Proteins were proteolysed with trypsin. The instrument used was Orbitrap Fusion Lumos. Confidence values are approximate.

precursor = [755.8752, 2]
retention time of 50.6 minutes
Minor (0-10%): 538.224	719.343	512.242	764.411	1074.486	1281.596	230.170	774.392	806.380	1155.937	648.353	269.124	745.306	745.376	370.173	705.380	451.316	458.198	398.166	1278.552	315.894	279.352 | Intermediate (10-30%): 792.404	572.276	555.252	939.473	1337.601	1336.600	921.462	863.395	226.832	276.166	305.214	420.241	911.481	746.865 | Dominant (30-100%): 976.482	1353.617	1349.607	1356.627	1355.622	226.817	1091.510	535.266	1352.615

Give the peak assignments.
572.276  y5+
719.343  y6+ +F
806.380  y7+ +S
863.395  y8+ +G
976.482  y9+ +I
1091.510  y10+ +D
420.241  b1+ +[TMTpro]-D
535.266  b2+ +D
648.353  b3+ +I
705.380  b4+ +G
792.404  b5+ +S
939.473  b6+ +F
458.198  y4-NH3+
555.252  y5-NH3+
1074.486  y10-NH3+
774.392  b5-H2O+
921.462  b6-H2O+
764.411  a5+
911.481  a6+
746.865  prec-H2O++
269.124  internal-PNG
398.166  internal-PNGE
305.214  tag ion

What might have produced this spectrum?
[TMTpro]-DDIGSFPNGER [almost certain]

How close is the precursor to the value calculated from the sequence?
A theoretical m/z of 755.8765 puts the error at -1.7 ppm.

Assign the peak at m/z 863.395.
Identity of m/z 863.395: y8+ - the last 8 residues (GSFPNGER), charge 1+.

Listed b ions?
b1, b2, b3, b4, b5 and b6.